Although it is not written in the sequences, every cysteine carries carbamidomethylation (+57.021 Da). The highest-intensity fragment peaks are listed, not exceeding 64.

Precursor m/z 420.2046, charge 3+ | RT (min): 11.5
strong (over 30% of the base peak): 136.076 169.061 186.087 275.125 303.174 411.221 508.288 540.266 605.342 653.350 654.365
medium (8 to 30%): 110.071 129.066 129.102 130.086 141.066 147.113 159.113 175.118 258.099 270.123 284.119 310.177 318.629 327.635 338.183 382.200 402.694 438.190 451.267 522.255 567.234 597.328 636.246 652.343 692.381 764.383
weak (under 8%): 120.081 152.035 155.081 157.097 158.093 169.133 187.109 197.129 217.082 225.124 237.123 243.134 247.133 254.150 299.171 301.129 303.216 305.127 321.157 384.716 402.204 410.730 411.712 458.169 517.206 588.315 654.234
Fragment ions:
175.118,y1
338.183,y2
451.267,y3
508.288,y4
605.342,y5
303.174,y5^2
275.125,b2
438.190,b3
567.234,b4
284.119,b4^2
327.635,b5^2
158.093,y1-NH3
321.157,y2-NH3
588.315,y5-NH3
402.204,y7-H2O^2
318.629,b5-H2O^2
247.133,a2
155.081,PG internal
217.082,ES internal
301.129,HY internal
517.206,HYES internal
110.071,imm(H)
136.076,imm(Y)
Top hit: HHYESPGIYR
P(correct): 0.99
Other candidates: none
Mods: none | Monoisotopic mass: 1257.5891 Da | Matched intensity: 41% | Protein match: VPS10 domain-containing receptor SorCS2 (Sorcs2, Q9EPR5) | Protein positions: 840-849 | Observed mass: 1257.592 Da | Order taken from the database: none

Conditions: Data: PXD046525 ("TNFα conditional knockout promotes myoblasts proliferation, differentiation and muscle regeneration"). In terms of species, the sample is from Mus musculus. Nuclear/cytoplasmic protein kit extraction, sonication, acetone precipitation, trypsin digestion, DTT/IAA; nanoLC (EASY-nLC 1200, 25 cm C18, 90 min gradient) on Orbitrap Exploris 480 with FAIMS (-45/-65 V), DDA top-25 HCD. Recorded for this sample: material: primary myoblasts; genotype: floxed control (Tnf flox); time: 2 days differentiation; extract: nuclear protein fraction. Cleavage enzyme: trypsin. Instrument = Orbitrap Exploris 480; fragmentation = HCD.